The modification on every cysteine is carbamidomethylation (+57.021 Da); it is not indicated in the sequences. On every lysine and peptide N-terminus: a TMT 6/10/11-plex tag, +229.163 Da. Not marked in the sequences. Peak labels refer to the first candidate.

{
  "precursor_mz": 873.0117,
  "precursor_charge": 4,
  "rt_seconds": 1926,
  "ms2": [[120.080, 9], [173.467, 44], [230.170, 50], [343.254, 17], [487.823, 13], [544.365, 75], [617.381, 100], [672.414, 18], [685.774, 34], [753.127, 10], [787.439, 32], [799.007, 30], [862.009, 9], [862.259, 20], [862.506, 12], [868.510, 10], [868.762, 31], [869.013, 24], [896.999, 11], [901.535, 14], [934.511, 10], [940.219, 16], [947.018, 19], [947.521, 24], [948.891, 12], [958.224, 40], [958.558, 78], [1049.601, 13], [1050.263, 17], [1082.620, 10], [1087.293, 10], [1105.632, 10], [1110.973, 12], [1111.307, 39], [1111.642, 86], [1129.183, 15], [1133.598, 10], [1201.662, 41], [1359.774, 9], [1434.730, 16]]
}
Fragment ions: {"120.080": "immonium F", "230.170": "cleaved tag", "343.254": "b1", "487.823": "y5^2", "544.365": "y6^2", "617.381": "y4", "672.414": "b4", "685.774": "y13^3", "753.127": "y15^3", "787.439": "b5", "799.007": "y11^2", "868.510": "precursor-18^4", "868.762": "precursor-17^4", "869.013": "precursor-17^4 isotope", "901.535": "y19^3", "934.511": "b6", "947.018": "b13^2", "947.521": "b13^2 isotope", "958.224": "b20^3", "958.558": "b20^3 isotope", "1049.601": "y23^3", "1129.183": "y15^2", "1133.598": "b8", "1201.662": "b18^2", "1434.730": "b11"}
Leading candidate: LTIDDFQAVSDKTPLLADLKPSGK 0.90
Modifications: only the fixed ones
Precursor error: -3.9 ppm
Share of listed intensity explained: 70%
Backbone bonds with an ion: 11 of 23
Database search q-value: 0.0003
Neutral mass: 3488.018 Da
Order not shown by the fragments: T2-D4, Q7-A8, S10-D11, K12-T13, P14-D18, P21-K24

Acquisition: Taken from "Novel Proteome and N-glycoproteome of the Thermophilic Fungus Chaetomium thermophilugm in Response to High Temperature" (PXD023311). The origin of the sample is Thermochaetoides thermophila. Sample details: strain: CGMCC 3.17990; material: mycelium; medium: CCM medium; time: 3 days growth; temperature: 30, 50 and 55 °C mixed in one TMT set; fraction: 17. Digestion protease: trypsin. Setup: Q Exactive Plus, HCD.